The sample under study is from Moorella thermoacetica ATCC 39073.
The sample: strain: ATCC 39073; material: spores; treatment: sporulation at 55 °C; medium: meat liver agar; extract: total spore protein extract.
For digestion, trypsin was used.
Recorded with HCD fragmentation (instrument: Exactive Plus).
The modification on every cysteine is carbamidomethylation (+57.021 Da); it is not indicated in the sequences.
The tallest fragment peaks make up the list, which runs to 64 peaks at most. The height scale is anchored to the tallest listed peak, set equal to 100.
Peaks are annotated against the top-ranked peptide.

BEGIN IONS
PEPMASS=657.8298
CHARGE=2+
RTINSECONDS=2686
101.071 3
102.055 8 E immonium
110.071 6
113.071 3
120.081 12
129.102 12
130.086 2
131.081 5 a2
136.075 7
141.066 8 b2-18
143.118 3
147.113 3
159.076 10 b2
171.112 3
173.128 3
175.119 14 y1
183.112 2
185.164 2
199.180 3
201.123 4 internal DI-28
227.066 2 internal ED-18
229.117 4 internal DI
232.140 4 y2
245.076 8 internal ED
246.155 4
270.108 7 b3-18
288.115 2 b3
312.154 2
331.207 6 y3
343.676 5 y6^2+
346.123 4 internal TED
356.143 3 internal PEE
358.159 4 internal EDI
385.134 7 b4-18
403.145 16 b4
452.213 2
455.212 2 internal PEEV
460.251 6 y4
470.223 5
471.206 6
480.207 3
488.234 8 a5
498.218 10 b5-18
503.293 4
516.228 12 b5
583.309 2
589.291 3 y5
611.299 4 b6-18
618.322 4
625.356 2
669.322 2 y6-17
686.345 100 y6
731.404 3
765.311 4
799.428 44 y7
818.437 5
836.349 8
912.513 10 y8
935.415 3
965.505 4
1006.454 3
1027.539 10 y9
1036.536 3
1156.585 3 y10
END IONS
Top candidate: GTEDILPEEVGR
ID confidence: 99%
Alternative assignments: none found
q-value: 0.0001
Precursor neutral mass: 1313.645 Da
Residues whose order the peaks leave open: G1-T2